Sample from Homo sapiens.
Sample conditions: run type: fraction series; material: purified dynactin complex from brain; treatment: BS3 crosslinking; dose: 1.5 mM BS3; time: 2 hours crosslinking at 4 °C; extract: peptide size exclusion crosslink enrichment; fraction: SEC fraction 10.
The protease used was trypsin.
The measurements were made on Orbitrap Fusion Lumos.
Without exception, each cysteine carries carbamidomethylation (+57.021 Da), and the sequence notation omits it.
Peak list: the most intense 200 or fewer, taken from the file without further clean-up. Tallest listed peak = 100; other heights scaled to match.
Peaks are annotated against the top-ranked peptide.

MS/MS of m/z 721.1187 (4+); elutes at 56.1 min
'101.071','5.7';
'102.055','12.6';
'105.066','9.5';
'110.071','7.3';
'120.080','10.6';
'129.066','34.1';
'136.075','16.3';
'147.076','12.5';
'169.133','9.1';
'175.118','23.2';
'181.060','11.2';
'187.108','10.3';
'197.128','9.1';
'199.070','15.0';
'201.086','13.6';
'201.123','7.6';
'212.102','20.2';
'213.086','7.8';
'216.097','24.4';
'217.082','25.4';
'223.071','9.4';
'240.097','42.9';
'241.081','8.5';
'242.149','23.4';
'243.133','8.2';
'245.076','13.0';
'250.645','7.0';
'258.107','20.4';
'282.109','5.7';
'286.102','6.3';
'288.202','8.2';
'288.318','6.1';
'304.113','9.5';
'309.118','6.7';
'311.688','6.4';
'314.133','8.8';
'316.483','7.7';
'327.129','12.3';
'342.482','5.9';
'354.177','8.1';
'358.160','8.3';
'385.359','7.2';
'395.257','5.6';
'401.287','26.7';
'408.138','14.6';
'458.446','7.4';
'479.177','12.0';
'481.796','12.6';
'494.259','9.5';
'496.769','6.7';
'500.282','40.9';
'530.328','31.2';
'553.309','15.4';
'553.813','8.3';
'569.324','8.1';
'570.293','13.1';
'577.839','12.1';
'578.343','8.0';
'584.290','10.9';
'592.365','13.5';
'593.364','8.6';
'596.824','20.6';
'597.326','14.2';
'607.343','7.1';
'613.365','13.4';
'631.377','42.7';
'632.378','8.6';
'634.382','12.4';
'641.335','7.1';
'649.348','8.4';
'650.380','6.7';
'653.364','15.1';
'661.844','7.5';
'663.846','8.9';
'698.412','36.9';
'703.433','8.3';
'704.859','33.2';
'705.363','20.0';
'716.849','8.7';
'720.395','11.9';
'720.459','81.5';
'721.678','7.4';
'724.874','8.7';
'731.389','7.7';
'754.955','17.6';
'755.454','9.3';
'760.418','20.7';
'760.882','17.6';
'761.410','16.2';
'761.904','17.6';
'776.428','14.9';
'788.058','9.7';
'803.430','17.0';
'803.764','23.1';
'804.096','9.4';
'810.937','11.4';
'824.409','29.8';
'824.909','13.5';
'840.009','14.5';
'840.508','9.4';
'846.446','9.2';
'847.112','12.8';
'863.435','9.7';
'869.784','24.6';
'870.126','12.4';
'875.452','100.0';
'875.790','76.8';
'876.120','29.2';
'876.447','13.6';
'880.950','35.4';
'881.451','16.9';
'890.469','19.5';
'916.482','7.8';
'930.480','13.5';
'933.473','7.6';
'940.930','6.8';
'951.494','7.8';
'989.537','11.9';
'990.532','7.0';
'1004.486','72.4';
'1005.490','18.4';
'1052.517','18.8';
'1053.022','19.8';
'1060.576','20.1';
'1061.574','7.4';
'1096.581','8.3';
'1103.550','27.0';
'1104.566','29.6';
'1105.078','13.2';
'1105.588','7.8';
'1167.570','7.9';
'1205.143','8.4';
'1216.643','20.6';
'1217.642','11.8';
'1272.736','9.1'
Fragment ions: 175.118 y1 +R | 288.202 y2 +L | 401.287 y3 +L | 530.328 y4 +E | 631.377 y5 +T | 760.418 y6 +E | 875.452 y7 +D | 1004.486 y8 +E | 1103.550 y9 +V | 1216.643 y10 +L | 803.430 y20+++ | 846.446 y21+++ +E | 258.107 b2 +EQ | 613.365 y5-H2O | 663.846 y11-H2O++ | 240.097 b2-H2O | 241.081 b2-NH3 | 327.129 b3-H2O | 824.409 b14-H2O++ | 880.950 b15-H2O++ | 930.480 b16-H2O++ | 1052.517 b18-H2O++ | 1167.570 b20-H2O++ | 102.055 a1 | 199.070 int. SE-H2O | 201.123 int. SL | 216.097 int. QS | 217.082 int. SE | 242.149 int. LQ | 243.133 int. EL | 245.076 int. ED | 286.102 int. SES-H2O | 304.113 int. SES | 101.071 immonium Q | 110.071 immonium H | 632.378 y5 13C | 803.764 y20+++ 13C | 804.096 y20+++ 13C2 | 824.909 b14-H2O++ 13C | 876.447 y7 13C | 881.451 b15-H2O++ 13C | 1005.490 y8 13C | 1053.022 b18-H2O++ 13C | 1217.642 y10 13C
Leading candidate: EQSESLSELRQHLQLVEDETELLR [very high]
Chemical formula: C121H201N35O46
Calculated mass: 2880.4465 Da
Precursor error: -0.3 ppm
Backbone bonds with an ion: 13 of 23
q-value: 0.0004
Protein: Microtubule cross-linking factor 3 (MTCL3, Q5TF21)
Protein's organism: Homo sapiens
Stretches of unproven order: E1-Q2, S5-Q14